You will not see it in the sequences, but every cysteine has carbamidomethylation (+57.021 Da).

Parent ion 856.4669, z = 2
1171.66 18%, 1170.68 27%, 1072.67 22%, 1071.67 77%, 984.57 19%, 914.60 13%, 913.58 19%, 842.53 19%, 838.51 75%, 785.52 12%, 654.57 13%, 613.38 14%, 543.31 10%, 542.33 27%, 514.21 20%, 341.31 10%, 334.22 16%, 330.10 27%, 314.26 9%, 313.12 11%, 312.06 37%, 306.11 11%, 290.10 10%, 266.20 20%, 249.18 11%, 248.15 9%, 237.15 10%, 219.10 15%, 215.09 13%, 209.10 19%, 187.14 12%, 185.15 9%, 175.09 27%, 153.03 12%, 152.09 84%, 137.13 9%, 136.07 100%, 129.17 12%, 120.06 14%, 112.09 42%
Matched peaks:
175.09,y1+
785.52,y8+
842.53,y9+
913.58,y10+
1071.67,y12+
1170.68,y13+
654.57,y14++
334.22,b3+
542.33,b5+
341.31,y3-H2O+
249.18,a2+
306.11,a3+
613.38,a6+
984.57,y11+ or b11+
543.31,b5+ isotope
914.60,y10+ isotope
1072.67,y12+ isotope
1171.66,y13+ isotope
Peptide call: YIGAHVSAAGGLANAAIR
Probability correct: 99%
Alternative assignments: n/a
Modifications: none
Formula: C75H122N24O22
Explained intensity: 39%
Backbone bonds with an ion: 8 of 17
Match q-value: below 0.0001
Protein's organism: Escherichia coli

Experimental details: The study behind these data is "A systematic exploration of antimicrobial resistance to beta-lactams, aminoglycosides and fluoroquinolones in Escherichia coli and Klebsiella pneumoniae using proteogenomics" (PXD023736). Organism: Escherichia coli. Overnight Mueller-Hinton II broth cultures pelleted; lysis in deoxycholate buffer with heat and sonication, reduction, alkylation, acetone precipitation, trypsin digestion; nano-LC C18 90-min gradient, Orbitrap Fusion Lumos DDA, HCD with ion trap MS/MS. The sample: material: cell pellet; medium: Mueller-Hinton II broth; time: overnight culture. The peptides come from proteins digested with trypsin. Instrument: Orbitrap Fusion Lumos, HCD. Expect fragment mass errors of up to 0.5 m/z.